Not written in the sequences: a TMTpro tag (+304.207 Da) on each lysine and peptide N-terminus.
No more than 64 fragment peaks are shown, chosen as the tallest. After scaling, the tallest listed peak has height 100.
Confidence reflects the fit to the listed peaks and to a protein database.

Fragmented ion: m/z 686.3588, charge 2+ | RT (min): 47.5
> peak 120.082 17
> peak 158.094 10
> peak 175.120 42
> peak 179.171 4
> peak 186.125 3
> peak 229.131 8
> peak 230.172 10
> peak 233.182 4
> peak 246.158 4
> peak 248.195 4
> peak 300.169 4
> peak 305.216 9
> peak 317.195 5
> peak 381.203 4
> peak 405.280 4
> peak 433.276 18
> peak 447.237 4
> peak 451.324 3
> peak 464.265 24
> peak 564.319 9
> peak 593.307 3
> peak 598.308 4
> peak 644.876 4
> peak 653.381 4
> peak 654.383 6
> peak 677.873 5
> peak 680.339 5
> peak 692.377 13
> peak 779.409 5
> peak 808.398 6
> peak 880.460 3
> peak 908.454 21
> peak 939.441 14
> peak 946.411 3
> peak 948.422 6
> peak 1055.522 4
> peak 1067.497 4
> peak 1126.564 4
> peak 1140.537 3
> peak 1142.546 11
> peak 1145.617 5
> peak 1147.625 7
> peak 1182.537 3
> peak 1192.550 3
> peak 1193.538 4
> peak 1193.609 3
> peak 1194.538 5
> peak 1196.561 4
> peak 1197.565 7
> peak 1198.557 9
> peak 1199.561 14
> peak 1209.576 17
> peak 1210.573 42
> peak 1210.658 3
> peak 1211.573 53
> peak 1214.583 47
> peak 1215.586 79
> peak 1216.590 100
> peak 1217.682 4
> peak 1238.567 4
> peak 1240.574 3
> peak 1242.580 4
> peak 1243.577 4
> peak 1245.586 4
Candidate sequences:
- QMQSEFAAR, probability 0.99
Elemental formula: C52[13C]7H95N15[15N]2O18S
Backbone bonds with an ion: 8 of 8
Source protein: Golgin subfamily A member 5 (Golga5, Q9QYE6)
Protein positions: 368-376
Observed mass: 1370.703 Da
Residues the ladder does not order: none
Fragment annotation:
* 120.082 = imm. F
* 158.094 = y1-NH3
* 175.120 = y1
* 229.131 = y2-NH3
* 246.158 = y2
* 300.169 = y3-NH3
* 305.216 = intact tag
* 317.195 = y3
* 405.280 = a1
* 433.276 = b1
* 447.237 = y4-NH3
* 464.265 = y4
* 564.319 = b2
* 593.307 = y5
* 680.339 = y6
* 692.377 = b3
* 779.409 = b4
* 808.398 = y7
* 880.460 = a5
* 908.454 = b5
* 939.441 = y8
* 1055.522 = b6
* 1126.564 = b7

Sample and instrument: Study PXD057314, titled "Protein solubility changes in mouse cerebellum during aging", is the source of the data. Sample organism: Mus musculus. Sample conditions: run type: fraction series; material: cerebellum; fraction: 54. The proteins underwent trypsin digestion. Instrument and fragmentation method: Orbitrap Exploris 480, HCD.